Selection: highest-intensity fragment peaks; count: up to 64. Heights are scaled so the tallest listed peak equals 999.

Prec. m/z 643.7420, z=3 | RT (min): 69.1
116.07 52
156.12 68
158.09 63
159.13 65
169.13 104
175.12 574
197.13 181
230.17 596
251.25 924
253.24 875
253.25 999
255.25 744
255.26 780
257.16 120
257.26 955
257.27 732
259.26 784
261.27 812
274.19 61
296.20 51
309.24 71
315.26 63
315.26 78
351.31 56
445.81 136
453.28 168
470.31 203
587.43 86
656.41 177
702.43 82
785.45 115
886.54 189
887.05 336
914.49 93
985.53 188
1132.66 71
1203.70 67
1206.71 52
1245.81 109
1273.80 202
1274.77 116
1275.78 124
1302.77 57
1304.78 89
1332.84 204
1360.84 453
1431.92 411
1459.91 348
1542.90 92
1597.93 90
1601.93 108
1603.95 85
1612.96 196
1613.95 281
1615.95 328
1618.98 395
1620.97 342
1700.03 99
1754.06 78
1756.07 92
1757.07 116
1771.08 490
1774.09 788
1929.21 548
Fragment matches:
| m/z | ion |
|---|---|
| 175.12 | y1 |
| 274.19 | y2 |
| 470.31 | y4 |
| 656.41 | y6 |
| 785.45 | y7 |
| 914.49 | y8 |
| 985.53 | y9 |
| 587.43 | b1 |
| 1273.80 | b5 |
| 1360.84 | b6 |
| 1459.91 | b7 |
| 158.09 | y1-NH3 |
| 257.16 | y2-NH3 |
| 453.28 | y4-NH3 |
| 1245.81 | a5 |
| 1332.84 | a6 |
| 1431.92 | a7 |
| 1929.21 | parent |
| 230.17 | tag ion |
Putative peptide: (tmt)-K(tmt)K(tmt)AEESVPVVR
Confidence: 0.99
Explained intensity: 26% | Cleavages seen: 9 of 10

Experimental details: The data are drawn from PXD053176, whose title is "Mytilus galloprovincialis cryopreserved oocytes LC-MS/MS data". Sample source (organism): Mytilus galloprovincialis. Conditions of this sample: material: oocytes; multiplexed conditions: seawater control, DMSO 1.5 M, ethylene glycol 1.5 M, each cryoprotectant with flash freezing or monitored slow freezing; fraction: 6. The proteins had been digested by trypsin. Spectrometer: LTQ Orbitrap Elite.